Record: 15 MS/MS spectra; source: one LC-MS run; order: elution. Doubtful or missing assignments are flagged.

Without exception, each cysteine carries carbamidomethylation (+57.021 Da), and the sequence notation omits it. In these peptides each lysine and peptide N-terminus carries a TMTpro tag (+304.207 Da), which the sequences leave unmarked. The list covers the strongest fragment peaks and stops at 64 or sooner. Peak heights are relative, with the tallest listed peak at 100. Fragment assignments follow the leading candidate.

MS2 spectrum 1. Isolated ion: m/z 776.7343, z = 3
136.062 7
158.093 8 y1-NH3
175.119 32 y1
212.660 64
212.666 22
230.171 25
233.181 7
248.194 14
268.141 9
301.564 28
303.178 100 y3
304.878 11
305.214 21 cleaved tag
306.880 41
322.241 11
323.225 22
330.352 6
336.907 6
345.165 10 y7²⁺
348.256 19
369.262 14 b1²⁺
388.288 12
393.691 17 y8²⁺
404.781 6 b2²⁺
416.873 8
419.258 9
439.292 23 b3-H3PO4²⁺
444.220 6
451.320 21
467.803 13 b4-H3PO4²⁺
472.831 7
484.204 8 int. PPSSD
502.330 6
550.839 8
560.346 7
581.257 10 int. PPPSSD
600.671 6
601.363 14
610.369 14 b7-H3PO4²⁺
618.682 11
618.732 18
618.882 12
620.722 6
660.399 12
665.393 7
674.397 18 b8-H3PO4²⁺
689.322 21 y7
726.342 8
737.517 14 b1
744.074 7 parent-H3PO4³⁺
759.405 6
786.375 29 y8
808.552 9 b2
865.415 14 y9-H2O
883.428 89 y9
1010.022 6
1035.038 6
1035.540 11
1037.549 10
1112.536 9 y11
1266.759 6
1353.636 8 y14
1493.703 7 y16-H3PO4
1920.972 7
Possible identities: {"KAS(ph)GPSTQPPPSSDGAR": "99%"}

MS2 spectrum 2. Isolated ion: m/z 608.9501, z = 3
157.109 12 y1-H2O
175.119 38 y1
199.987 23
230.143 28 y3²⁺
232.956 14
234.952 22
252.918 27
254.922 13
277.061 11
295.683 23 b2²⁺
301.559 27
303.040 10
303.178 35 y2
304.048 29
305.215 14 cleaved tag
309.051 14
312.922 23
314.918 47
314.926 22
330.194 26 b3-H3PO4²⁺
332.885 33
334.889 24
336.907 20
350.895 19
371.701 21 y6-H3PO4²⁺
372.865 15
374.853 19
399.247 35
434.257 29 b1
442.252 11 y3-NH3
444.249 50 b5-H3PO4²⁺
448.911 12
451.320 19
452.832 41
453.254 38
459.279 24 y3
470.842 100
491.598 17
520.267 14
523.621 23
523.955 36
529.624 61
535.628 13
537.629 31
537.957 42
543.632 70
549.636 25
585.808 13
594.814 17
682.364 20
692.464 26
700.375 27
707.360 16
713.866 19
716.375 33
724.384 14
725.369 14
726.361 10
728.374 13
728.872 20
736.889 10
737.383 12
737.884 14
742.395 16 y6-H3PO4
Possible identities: {"ERS(ph)LDS(ph)VDRQR": "99%"}

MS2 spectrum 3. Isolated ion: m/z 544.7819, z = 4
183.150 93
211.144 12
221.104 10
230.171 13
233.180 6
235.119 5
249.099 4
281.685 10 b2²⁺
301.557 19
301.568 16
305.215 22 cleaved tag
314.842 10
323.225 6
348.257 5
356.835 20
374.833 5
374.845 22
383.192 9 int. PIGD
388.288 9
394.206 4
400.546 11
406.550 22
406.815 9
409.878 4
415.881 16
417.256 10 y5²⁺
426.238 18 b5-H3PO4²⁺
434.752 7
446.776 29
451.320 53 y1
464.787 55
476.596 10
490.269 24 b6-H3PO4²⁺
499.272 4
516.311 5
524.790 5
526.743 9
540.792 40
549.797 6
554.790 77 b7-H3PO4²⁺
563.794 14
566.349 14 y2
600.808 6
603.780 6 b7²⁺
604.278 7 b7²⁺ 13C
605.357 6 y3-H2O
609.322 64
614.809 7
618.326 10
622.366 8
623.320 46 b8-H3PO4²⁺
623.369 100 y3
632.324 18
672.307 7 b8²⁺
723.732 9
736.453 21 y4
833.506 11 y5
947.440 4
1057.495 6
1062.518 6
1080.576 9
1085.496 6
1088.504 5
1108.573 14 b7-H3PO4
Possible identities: {"TRYGS(ph)QEHPIGDK": "95%", "T(ph)RYGSQEHPIGDK": "5%"}

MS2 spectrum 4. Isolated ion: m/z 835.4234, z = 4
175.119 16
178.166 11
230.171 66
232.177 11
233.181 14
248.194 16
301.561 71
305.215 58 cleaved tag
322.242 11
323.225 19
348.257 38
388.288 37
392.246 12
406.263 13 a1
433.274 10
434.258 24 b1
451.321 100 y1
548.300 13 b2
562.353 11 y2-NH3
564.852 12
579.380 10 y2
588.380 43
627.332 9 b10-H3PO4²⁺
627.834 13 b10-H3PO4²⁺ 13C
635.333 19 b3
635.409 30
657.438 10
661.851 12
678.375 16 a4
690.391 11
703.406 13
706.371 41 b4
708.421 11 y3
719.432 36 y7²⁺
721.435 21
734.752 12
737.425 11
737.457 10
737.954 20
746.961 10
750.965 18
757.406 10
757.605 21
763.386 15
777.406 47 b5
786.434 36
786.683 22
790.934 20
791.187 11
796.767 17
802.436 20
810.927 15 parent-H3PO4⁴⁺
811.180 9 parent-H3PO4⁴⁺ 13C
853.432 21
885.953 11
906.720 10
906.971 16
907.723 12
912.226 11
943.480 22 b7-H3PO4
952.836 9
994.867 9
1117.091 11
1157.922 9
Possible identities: {"ENSAAPS(ph)PGRPQSAS(ph)PAKEEQK": "75%", "ENSAAPS(ph)PGRPQS(ph)ASPAKEEQK": "20%"}

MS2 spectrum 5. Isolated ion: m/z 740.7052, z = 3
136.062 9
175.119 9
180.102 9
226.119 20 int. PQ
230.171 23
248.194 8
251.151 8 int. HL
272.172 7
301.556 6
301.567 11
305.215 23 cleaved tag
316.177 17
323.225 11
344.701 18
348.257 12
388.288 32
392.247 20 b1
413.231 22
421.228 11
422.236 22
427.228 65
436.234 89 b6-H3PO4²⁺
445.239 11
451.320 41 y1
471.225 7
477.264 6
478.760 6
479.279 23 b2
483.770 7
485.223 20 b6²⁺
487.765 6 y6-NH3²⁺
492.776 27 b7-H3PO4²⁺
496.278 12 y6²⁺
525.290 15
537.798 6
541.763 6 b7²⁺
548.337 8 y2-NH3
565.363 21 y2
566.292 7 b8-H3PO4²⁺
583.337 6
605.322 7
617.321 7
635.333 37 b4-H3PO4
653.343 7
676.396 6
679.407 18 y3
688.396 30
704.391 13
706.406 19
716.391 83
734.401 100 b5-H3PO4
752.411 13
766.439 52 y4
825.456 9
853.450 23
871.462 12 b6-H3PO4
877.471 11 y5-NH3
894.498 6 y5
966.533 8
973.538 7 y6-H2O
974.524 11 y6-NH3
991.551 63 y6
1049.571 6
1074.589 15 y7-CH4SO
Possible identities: {"SSSS(ph)VHLM(ox)PQSNNK": "60%", "SSS(ph)SVHLM(ox)PQSNNK": "40%"}

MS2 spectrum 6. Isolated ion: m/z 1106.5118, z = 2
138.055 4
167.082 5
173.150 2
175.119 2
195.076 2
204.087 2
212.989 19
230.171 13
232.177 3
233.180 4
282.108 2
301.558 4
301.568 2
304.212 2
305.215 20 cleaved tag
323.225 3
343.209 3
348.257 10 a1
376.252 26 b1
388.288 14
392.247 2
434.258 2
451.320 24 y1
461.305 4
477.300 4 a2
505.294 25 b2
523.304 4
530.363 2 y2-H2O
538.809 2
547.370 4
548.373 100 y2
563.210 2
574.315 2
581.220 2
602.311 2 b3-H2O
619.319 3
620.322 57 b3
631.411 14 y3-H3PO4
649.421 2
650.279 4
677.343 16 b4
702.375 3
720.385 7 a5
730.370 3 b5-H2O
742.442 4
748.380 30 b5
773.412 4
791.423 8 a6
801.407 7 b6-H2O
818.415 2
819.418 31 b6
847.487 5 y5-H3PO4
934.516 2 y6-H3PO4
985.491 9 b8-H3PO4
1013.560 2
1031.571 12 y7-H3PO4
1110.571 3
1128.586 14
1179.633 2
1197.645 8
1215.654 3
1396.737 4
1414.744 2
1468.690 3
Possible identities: {"AEDGAAPS(ph)PSSET(ph)PK": "60%", "AEDGAAPS(ph)PSS(ph)ETPK": "35%", "AEDGAAPS(ph)PS(ph)SETPK": "5%"}

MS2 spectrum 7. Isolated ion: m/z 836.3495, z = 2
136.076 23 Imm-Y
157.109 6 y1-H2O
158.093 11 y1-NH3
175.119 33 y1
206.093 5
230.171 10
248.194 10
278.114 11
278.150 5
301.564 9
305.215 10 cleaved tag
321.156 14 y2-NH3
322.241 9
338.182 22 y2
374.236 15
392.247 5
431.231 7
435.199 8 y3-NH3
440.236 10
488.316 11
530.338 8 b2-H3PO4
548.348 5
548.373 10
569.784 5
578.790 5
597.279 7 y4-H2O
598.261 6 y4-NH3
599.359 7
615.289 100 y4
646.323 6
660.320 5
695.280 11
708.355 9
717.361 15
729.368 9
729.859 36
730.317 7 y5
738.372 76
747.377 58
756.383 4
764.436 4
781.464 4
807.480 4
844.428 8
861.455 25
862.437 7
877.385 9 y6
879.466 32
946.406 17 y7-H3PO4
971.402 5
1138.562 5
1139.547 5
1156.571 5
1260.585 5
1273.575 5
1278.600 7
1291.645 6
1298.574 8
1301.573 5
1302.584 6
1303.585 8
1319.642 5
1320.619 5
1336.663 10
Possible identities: {"S(ph)RS(ph)FDYNYR": "99%"}

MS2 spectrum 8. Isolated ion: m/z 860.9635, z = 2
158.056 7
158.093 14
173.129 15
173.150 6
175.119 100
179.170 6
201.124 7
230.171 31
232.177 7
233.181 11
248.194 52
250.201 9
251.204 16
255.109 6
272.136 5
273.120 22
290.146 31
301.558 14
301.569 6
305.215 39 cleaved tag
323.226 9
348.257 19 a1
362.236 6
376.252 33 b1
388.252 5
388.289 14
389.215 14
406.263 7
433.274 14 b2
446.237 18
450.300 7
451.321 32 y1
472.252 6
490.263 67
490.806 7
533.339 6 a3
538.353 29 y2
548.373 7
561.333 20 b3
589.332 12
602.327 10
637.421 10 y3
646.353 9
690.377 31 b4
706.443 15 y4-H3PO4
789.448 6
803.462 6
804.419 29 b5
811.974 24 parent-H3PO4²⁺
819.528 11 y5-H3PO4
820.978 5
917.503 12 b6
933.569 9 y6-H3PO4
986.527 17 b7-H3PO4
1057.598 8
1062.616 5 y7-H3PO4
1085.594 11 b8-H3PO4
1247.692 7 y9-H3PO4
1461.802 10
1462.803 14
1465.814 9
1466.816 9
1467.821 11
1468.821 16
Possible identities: {"AGQENIS(ph)VSK": "99%"}

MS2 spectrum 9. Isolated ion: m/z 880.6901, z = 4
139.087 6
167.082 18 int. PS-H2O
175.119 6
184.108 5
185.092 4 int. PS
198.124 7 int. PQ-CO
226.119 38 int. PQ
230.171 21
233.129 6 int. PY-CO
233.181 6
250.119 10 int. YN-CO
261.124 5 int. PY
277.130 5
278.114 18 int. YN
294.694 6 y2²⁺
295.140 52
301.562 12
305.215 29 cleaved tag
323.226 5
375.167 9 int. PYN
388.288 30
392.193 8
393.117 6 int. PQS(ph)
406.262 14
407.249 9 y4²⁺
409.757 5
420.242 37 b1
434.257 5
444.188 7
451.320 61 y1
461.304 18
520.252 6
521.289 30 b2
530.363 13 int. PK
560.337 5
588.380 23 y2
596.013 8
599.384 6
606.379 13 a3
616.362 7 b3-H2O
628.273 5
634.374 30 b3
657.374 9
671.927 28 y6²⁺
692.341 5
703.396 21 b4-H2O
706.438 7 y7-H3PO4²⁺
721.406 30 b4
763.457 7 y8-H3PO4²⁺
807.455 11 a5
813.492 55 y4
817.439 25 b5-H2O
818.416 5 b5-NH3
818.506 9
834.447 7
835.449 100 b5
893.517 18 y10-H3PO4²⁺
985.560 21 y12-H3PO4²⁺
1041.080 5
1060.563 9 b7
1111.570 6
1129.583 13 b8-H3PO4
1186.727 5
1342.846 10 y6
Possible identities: {"DTLSNPQS(ph)PQPSPYNS(ph)PKPQHK": "90%", "DTLSNPQSPQPS(ph)PYNS(ph)PKPQHK": "10%"}

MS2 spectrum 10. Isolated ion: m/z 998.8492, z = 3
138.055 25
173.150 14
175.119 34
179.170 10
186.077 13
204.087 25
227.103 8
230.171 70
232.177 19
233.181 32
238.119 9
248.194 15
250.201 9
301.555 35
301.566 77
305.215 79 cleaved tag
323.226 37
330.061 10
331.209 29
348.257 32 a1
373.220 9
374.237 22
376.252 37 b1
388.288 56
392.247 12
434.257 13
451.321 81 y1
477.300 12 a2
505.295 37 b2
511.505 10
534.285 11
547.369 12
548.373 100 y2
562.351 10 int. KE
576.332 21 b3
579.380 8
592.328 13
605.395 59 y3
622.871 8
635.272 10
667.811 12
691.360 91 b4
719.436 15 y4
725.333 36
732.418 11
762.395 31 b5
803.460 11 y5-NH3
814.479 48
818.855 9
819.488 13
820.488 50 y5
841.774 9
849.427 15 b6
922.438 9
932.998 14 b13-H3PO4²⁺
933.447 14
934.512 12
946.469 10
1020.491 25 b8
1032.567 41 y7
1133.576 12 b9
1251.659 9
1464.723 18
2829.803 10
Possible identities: {"AEADASGNLTKES(ph)PDTNGPK": "95%"}

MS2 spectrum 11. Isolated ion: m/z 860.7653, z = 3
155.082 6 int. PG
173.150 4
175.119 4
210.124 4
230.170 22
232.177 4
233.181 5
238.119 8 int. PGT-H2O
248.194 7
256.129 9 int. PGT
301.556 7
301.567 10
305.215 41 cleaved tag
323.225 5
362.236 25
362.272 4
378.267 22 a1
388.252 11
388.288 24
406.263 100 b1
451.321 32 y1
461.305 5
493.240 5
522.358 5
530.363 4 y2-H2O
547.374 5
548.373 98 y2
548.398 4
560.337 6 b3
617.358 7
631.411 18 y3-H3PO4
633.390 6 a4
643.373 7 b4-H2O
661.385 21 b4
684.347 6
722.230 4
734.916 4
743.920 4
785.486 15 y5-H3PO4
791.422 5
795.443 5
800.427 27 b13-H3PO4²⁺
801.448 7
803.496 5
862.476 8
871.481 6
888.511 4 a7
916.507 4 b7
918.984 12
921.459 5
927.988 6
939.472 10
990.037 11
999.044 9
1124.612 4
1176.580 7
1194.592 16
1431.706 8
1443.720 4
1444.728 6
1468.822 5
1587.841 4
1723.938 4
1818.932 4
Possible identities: {"TPGTPGTPSYPRT(ph)PGT(ph)PK": "60%", "TPGTPGT(ph)PSYPRTPGT(ph)PK": "15%", "TPGTPGTPS(ph)YPRTPGT(ph)PK": "5%"}

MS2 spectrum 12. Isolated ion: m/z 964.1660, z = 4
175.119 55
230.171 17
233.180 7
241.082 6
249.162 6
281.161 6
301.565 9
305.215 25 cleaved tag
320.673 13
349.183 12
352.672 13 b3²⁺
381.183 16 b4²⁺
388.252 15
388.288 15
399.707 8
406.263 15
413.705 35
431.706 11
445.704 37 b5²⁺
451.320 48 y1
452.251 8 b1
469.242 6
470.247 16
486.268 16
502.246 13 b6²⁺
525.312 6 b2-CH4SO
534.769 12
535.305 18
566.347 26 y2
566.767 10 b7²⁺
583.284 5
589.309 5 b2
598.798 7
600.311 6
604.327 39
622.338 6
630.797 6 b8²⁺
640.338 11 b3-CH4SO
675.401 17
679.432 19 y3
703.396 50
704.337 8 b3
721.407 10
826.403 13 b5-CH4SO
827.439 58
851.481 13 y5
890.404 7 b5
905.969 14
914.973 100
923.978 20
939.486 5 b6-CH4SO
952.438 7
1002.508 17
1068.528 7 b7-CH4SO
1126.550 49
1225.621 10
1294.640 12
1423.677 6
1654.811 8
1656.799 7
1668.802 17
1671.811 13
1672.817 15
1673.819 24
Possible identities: {"M(ox)HDGELEQEEDDEKS(ph)DS(ph)EDGDLDK": "99%"}

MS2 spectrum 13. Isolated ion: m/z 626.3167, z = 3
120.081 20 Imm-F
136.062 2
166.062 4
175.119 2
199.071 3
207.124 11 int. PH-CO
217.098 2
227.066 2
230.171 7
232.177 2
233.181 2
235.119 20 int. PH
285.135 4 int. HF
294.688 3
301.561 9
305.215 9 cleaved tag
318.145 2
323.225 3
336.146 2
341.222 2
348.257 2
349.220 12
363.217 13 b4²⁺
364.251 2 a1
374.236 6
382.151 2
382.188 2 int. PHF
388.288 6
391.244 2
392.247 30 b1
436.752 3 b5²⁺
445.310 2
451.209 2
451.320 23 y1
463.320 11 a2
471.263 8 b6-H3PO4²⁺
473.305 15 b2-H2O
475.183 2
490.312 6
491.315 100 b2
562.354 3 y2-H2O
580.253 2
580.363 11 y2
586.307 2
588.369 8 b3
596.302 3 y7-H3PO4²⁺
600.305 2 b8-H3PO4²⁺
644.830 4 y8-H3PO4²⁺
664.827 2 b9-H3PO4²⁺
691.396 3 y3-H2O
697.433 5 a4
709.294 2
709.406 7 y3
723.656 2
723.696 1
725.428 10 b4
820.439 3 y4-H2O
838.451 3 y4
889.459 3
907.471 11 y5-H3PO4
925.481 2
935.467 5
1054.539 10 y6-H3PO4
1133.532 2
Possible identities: {"SVPHFS(ph)EEEK": "99%"}

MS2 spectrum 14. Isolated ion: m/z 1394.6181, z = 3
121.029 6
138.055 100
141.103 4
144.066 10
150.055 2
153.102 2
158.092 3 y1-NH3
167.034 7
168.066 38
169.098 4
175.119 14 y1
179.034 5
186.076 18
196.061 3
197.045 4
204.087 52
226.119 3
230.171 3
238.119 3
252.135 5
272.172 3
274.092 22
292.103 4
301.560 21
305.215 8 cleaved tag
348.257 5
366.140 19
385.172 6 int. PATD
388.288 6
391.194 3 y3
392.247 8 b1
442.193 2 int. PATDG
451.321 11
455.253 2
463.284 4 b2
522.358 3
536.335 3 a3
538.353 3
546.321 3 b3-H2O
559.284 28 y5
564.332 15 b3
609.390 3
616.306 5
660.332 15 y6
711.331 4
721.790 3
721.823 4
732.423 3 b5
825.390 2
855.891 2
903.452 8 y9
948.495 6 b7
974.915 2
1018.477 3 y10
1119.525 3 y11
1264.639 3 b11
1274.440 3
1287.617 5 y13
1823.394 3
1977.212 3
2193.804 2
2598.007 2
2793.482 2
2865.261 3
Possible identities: {"SATPATDGSATPATDGSVT(ph)PATDGSIT(ph)PATDGSVTPATDR": "25%", "SATPATDGSATPATDGS(ph)VTPATDGSIT(ph)PATDGSVTPATDR": "10%", "SATPATDGSATPATDGSVTPATDGS(ph)IT(ph)PATDGSVTPATDR": "10%", "SATPATDGSATPAT(ph)DGSVTPATDGSIT(ph)PATDGSVTPATDR": "5%"}

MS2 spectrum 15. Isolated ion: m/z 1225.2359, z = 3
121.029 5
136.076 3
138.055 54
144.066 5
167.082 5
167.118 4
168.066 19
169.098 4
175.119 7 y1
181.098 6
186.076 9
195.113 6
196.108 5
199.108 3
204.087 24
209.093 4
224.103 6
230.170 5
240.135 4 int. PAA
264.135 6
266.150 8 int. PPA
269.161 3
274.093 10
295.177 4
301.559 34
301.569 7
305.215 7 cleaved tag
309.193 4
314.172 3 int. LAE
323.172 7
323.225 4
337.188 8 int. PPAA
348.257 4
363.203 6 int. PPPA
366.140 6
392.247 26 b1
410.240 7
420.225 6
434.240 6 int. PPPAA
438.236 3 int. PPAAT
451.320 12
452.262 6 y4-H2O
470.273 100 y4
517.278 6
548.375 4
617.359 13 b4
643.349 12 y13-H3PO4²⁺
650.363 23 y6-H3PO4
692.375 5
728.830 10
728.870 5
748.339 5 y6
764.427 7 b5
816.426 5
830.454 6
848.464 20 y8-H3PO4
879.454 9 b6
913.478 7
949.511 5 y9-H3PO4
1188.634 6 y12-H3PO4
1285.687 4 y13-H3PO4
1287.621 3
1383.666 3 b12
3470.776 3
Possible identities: {"SPGAFDM(ox)SGVGGSLAESVGS(ph)PPPAATPTPT(ph)PPTR": "35%", "SPGAFDM(ox)S(ph)GVGGSLAESVGSPPPAATPTPT(ph)PPTR": "25%", "SPGAFDM(ox)SGVGGS(ph)LAESVGSPPPAATPTPT(ph)PPTR": "15%", "SPGAFDM(ox)SGVGGSLAES(ph)VGSPPPAATPTPT(ph)PPTR": "10%"}

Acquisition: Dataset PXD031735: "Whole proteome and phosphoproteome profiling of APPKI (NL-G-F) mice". Species: Mus musculus. Experimental condition: material: brain. The proteins underwent trypsin digestion. Mass spectrometer Q Exactive HF, fragmentation HCD.